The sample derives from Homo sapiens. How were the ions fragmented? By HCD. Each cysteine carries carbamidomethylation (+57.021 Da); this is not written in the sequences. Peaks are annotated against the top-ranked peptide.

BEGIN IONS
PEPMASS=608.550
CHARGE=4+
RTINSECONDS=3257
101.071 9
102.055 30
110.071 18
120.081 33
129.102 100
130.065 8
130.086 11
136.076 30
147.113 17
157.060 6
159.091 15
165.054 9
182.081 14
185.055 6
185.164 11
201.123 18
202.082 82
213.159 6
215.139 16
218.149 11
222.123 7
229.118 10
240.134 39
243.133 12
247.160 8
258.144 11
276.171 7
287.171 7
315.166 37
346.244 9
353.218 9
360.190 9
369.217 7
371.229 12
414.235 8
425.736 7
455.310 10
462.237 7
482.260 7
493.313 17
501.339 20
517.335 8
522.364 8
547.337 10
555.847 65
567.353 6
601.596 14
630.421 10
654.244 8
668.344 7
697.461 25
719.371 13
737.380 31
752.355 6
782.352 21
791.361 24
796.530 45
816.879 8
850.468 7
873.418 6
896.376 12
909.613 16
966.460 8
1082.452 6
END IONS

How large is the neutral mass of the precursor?
First m/z − 1.00728, then × 4: 2430.171 Da.

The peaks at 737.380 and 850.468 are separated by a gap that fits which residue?
The spacing comes out at 113.088. That corresponds to leucine or isoleucine (L/I), residue mass 113.084.

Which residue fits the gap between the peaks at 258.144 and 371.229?
The gap equals 113.085 and corresponds to leucine or isoleucine (L/I), which has a residue mass of 113.084.

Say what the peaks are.
129.102 [y1-H2O] | 240.134 [b2-H2O] | 120.081 [imm. F] | 737.380 [y6] | 102.055 [a1] | 791.361 [b13^2] | 782.352 [b13-H2O^2] | 201.123 [y2-NH3] | 110.071 [imm. H] | 147.113 [y1] | 493.313 [y4] | 159.091 [imm. W] | 719.371 [y6-H2O] | 371.229 [b3] | 218.149 [y2] | 258.144 [b2] | 130.086 [y1-NH3] | 360.190 [y6-H2O^2] | 353.218 [b3-H2O] | 101.071 [imm. Q] | 346.244 [y3] | 247.160 [y4^2] | 816.879 [y14^2] | 966.460 [y16^2] | 850.468 [y7] | 425.736 [y7^2] | 482.260 [b4-H2O] | 668.344 [b5-H2O] | 462.237 [internal-DFKA] | 873.418 [y15^2] | 752.355 [y13^2]

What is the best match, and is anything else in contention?
EKIEWLESHQDADIEDFKAK
Chance of being right: 99%
Not ruled out: none close

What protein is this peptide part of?
Endoplasmic reticulum chaperone BiP (HSPA5, P11021), residues 600 to 619.

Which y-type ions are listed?
y1, y2, y3, y4, y6, y7, y13, y14, y15 and y16.

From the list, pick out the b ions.
b2, b3 and b13.